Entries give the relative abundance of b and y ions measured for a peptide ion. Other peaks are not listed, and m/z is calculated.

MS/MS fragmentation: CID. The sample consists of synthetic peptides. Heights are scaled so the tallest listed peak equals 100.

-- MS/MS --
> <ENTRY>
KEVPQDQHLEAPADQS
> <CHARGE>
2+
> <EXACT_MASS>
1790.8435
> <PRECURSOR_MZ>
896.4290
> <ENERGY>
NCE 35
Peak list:
- 258.145[1] <b2>
- 349.135[1] <y3>
- 357.213[9] <b3>
- 420.173[1] <y4>
- 454.266[1] <b4>
- 484.228[1] <y9^2>
- 517.225[27] <y5>
- 538.280[1] <b9^2>
- 548.257[1] <y10^2>
- 582.325[2] <b5>
- 588.262[15] <y6>
- 602.801[2] <b10^2>
- 638.320[4] <b11^2>
- 686.846[2] <b12^2>
- 697.352[17] <b6>
- 717.305[3] <y7>
- 718.326[6] <y13^2>
- 722.365[15] <b13^2>
- 767.860[3] <y14^2>
- 779.878[39] <b14^2>
- 825.410[10] <b7>
- 830.389[6] <y8>
- 832.382[5] <y15^2>
- 843.908[100] <b15^2>
- 962.469[6] <b8>
- 967.448[5] <y9>
- 1075.553[12] <b9>
- 1095.506[8] <y10>
- 1204.596[21] <b10>
- 1210.533[2] <y11>
- 1275.633[40] <b11>
- 1338.592[1] <y12>
- 1372.686[1] <b12>
- 1435.645[18] <y13>
- 1443.723[2] <b13>
- 1534.713[1] <y14>
- 1558.750[4] <b14>
- 1663.756[1] <y15>
- 1686.808[1] <b15>

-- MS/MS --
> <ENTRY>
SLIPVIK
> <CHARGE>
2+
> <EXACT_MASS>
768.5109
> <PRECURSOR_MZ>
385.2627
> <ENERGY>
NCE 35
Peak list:
- 260.197[1] <y2>
- 341.747[1] <y6^2>
- 359.265[1] <y3>
- 411.260[1] <b4>
- 456.318[86] <y4>
- 510.329[1] <b5>
- 569.402[100] <y5>
- 623.413[4] <b6>
- 682.486[1] <y6>

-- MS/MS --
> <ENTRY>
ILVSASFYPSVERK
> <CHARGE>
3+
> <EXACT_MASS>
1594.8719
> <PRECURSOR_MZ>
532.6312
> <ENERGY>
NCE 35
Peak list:
- 152.111[1] <y2^2>
- 216.632[1] <y3^2>
- 227.175[81] <b2>
- 266.166[1] <y4^2>
- 303.214[3] <y2>
- 309.682[1] <y5^2>
- 326.244[13] <b3>
- 413.276[4] <b4>
- 432.257[1] <y3>
- 439.740[2] <y7^2>
- 484.313[5] <b5>
- 513.274[9] <y8^2>
- 531.325[1] <y4>
- 556.790[14] <y9^2>
- 571.345[1] <b6>
- 592.309[24] <y10^2>
- 618.357[1] <y5>
- 635.825[100] <y11^2>
- 715.410[4] <y6>
- 718.413[1] <b7>
- 725.390[1] <b13^2>
- 741.901[34] <y13^2>
- 878.473[1] <y7>
- 881.477[1] <b8>
- 978.529[1] <b9>
- 1025.542[1] <y8>
- 1065.562[1] <b10>
- 1112.573[1] <y9>
- 1183.611[1] <y10>
- 1270.643[1] <y11>
- 1293.672[1] <b12>

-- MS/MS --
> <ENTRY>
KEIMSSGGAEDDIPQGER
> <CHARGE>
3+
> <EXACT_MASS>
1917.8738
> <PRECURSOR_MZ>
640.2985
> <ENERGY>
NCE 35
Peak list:
- 181.095[1] <y3^2>
- 186.118[1] <b3^2>
- 245.124[1] <y4^2>
- 258.145[1] <b2>
- 293.651[26] <y5^2>
- 295.154[1] <b5^2>
- 304.162[1] <y2>
- 350.193[2] <y6^2>
- 361.183[6] <y3>
- 367.181[1] <b7^2>
- 371.229[2] <b3>
- 395.692[1] <b8^2>
- 407.706[1] <y7^2>
- 431.210[2] <b9^2>
- 465.220[2] <y8^2>
- 489.242[6] <y4>
- 495.732[5] <b10^2>
- 502.269[5] <b4>
- 529.741[3] <y9^2>
- 553.245[8] <b11^2>
- 565.260[2] <y10^2>
- 586.294[100] <y5>
- 589.301[5] <b5>
- 610.759[14] <b12^2>
- 622.281[14] <y12^2>
- 665.797[1] <y13^2>
- 667.301[61] <b13^2>
- 676.333[1] <b6>
- 699.378[5] <y6>
- 709.313[5] <y14^2>
- 715.827[3] <b14^2>
- 733.355[2] <b7>
- 774.833[2] <y15^2>
- 779.856[6] <b15^2>
- 790.376[2] <b8>
- 808.367[2] <b16^2>
- 814.405[5] <y7>
- 831.375[2] <y16^2>
- 861.413[4] <b9>
- 872.888[3] <b17^2>
- 895.897[5] <y17^2>
- 929.432[6] <y8>
- 990.456[3] <b10>
- 1058.475[1] <y9>
- 1105.483[1] <b11>
- 1129.512[1] <y10>
- 1186.533[1] <y11>
- 1220.510[5] <b12>
- 1243.555[1] <y12>
- 1333.594[10] <b13>
- 1430.647[1] <b14>

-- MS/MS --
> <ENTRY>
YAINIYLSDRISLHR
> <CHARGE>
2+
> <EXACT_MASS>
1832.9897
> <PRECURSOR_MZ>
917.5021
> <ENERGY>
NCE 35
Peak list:
- 312.178[5] <y2>
- 348.192[3] <b3>
- 425.262[5] <y3>
- 448.757[5] <y7^2>
- 462.235[17] <b4>
- 492.273[3] <y8^2>
- 512.294[21] <y4>
- 575.319[13] <b5>
- 605.317[6] <b10^2>
- 625.378[45] <y5>
- 630.346[7] <y10^2>
- 661.859[1] <b11^2>
- 705.375[3] <b12^2>
- 738.382[19] <b6>
- 743.910[8] <y12^2>
- 781.479[100] <y6>
- 800.452[12] <y13^2>
- 830.446[10] <b14^2>
- 835.970[8] <y14^2>
- 851.466[16] <b7>
- 896.506[11] <y7>
- 938.498[3] <b8>
- 983.538[3] <y8>
- 1053.525[15] <b9>
- 1096.622[4] <y9>
- 1209.626[8] <b10>
- 1259.686[7] <y10>
- 1322.710[3] <b11>
- 1372.770[2] <y11>
- 1409.742[5] <b12>
- 1486.812[1] <y12>
- 1522.826[16] <b13>
- 1599.897[2] <y13>
- 1659.885[58] <b14>

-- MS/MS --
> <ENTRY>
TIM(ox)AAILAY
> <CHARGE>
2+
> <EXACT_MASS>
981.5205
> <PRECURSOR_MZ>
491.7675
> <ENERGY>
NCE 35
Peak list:
- 182.081[100] <y1>
- 215.139[15] <b2>
- 253.118[7] <y2>
- 362.174[45] <b3>
- 366.202[8] <y3>
- 433.212[14] <b4>
- 479.286[12] <y4>
- 504.249[11] <b5>
- 550.324[5] <y5>
- 617.333[8] <b6>
- 621.361[44] <y6>
- 730.417[8] <b7>
- 768.396[26] <y7>
- 801.454[77] <b8>
- 881.480[1] <y8>

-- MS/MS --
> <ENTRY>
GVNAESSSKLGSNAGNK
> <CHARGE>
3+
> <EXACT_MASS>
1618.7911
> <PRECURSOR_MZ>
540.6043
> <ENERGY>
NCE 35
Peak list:
- 157.097[2] <b2>
- 195.111[1] <y4^2>
- 252.132[1] <y5^2>
- 261.156[1] <y2>
- 271.140[4] <b3>
- 295.648[1] <y6^2>
- 318.177[3] <y3>
- 324.159[3] <y7^2>
- 342.177[5] <b4>
- 380.701[3] <y8^2>
- 389.214[2] <y4>
- 430.709[22] <b9^2>
- 444.749[2] <y9^2>
- 471.220[7] <b5>
- 487.251[18] <b10^2>
- 503.257[3] <y5>
- 515.762[10] <b11^2>
- 531.781[8] <y11^2>
- 558.252[2] <b6>
- 559.278[3] <b12^2>
- 575.297[21] <y12^2>
- 590.289[7] <y6>
- 616.299[1] <b13^2>
- 639.818[25] <y13^2>
- 645.284[1] <b7>
- 647.311[24] <y7>
- 651.818[6] <b14^2>
- 675.336[12] <y14^2>
- 680.329[1] <b15^2>
- 732.316[100] <b8>
- 732.358[100] <y15^2>
- 737.350[3] <b16^2>
- 760.395[7] <y8>
- 860.411[8] <b9>
- 888.490[1] <y9>
- 973.495[1] <b10>
- 975.522[1] <y10>
- 1030.516[1] <b11>
- 1117.548[1] <b12>
- 1231.591[1] <b13>
- 1278.628[1] <y13>

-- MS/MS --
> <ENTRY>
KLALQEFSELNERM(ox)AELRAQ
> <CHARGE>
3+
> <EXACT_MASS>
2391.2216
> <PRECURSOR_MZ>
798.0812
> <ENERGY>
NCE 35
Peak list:
- 242.186[3] <b2>
- 244.153[2] <y4^2>
- 313.223[7] <b3>
- 342.208[1] <b6^2>
- 344.193[2] <y6^2>
- 374.215[1] <y3>
- 426.307[8] <b4>
- 459.258[1] <b8^2>
- 487.299[21] <y4>
- 495.761[5] <y8^2>
- 554.366[4] <b5>
- 560.282[6] <y9^2>
- 580.322[3] <b10^2>
- 616.341[3] <y5>
- 617.304[100] <y10^2>
- 637.343[4] <b11^2>
- 673.846[15] <y11^2>
- 683.409[6] <b6>
- 687.378[2] <y6>
- 701.864[2] <b12^2>
- 738.367[5] <y12^2>
- 781.883[40] <y13^2>
- 830.477[5] <b7>
- 834.414[2] <y7>
- 855.417[23] <y14^2>
- 888.951[11] <b15^2>
- 917.509[2] <b8>
- 919.939[32] <y15^2>
- 953.472[22] <b16^2>
- 983.968[39] <y16^2>
- 990.515[3] <y8>
- 1010.014[8] <b17^2>
- 1040.510[25] <y17^2>
- 1046.552[5] <b9>
- 1076.029[70] <y18^2>
- 1088.065[1] <b18^2>
- 1119.557[1] <y9>
- 1123.583[16] <b19^2>
- 1159.636[1] <b10>
- 1233.600[1] <y10>
- 1273.679[1] <b11>
- 1346.685[1] <y11>
- 1402.721[2] <b12>
- 1475.727[1] <y12>

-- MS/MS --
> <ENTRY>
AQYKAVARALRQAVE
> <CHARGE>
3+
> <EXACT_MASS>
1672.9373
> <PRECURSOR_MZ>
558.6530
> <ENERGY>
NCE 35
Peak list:
- 200.103[5] <b2>
- 246.134[1] <b4^2>
- 247.129[1] <y2>
- 318.166[1] <y3>
- 331.187[1] <b6^2>
- 358.208[1] <y6^2>
- 363.166[2] <b3>
- 393.727[1] <y7^2>
- 444.756[1] <b8^2>
- 446.225[1] <y4>
- 471.778[1] <y8^2>
- 480.275[2] <b9^2>
- 491.261[1] <b4>
- 507.296[4] <y9^2>
- 536.817[1] <b10^2>
- 562.298[1] <b5>
- 592.349[32] <y11^2>
- 602.326[1] <y5>
- 614.867[3] <b11^2>
- 656.396[29] <y12^2>
- 661.367[1] <b6>
- 678.897[1] <b12^2>
- 714.415[2] <b13^2>
- 715.410[1] <y6>
- 732.404[1] <b7>
- 737.928[100] <y13^2>
- 763.949[4] <b14^2>
- 786.447[2] <y7>
- 801.957[1] <y14^2>
- 888.505[1] <b8>
- 942.548[1] <y8>
- 959.542[1] <b9>
- 1013.585[1] <y9>
- 1112.653[1] <y10>
- 1311.786[1] <y12>
- 1356.786[1] <b12>